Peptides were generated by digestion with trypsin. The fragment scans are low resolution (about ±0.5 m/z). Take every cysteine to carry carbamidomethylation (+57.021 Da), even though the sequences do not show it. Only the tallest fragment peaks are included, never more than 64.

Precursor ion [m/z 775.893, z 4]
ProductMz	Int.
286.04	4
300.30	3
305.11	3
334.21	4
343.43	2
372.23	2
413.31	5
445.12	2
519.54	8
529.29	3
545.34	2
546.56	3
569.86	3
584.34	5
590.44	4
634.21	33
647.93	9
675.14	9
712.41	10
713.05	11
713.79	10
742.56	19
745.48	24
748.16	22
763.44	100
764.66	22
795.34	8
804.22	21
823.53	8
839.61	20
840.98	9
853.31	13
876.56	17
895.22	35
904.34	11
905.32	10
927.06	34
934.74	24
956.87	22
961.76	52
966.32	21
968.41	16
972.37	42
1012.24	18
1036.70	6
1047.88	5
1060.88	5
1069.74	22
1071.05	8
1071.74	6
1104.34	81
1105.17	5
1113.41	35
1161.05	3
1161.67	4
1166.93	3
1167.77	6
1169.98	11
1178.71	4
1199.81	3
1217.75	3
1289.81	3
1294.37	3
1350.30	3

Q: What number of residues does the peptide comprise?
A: 28 amino acid residues.

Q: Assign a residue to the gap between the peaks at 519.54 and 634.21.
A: The gap comes to 114.67. The residue that fits is aspartate (D), residue mass 115.03.

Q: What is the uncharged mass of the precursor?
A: 3099.543 Da [(m/z − 1.00728) × 4].

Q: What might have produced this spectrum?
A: SVLMLEHLGWQEAADKITDSIEDTIASK
How sure: 99%
Other contenders: none

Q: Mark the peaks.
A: 763.44 = y7; 1104.34 = b20-H2O++; 961.76 = b17++; 972.37 = y26+++; 895.22 = b24+++ or y17-H2O++; 1113.41 = b20++; 634.21 = y6; 745.48 = y7-H2O; 934.74 = y25+++; 748.16 = b13++; 956.87 = b26+++; 1069.74 = b19++; 804.22 = y15++; 839.61 = y16++; 742.56 = b20+++; 1012.24 = b18++; 876.56 = y8; 968.41 = y18++; 853.31 = y23+++; 1169.98 = b21++; 904.34 = y17++; 712.41 = b12++; 713.79 = b19+++; 675.14 = b18+++; 647.93 = b11++; 840.98 = b15++; 823.53 = b22+++; 519.54 = y5; 413.31 = b4-H2O; 590.44 = y11++; 1161.67 = y11-H2O; 305.11 = y3; 300.30 = b3